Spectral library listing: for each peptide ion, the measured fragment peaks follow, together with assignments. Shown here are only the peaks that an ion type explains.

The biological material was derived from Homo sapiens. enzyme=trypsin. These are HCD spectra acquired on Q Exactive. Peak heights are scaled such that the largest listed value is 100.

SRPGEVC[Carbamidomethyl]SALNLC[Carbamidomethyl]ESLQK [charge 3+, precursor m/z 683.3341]
129.102,90 = y1-H2O
130.086,32 = y1-NH3
133.043,48 = imm. C(cam)
147.113,53 = y1
173.128,76 = int. SL-CO
200.139,25 = int. LN-CO
201.123,36 = int. SL
228.134,26 = int. LN
244.142,23 = b2
257.161,20 = y2-H2O
258.144,26 = y2-NH3
275.172,20 = y2
382.688,25 = y6^2
437.198,19 = b8^2
463.711,34 = b9-H2O^2
472.716,41 = b9^2
475.288,29 = y4
527.258,35 = b5
604.335,24 = y5
626.325,33 = b6
764.364,100 = y6
873.385,21 = b8
877.440,41 = y7
916.431,26 = a9
944.425,84 = b9
991.488,77 = y8
1057.515,35 = b10
1104.571,25 = y9
1171.558,22 = b11
Posterior probability: 0.99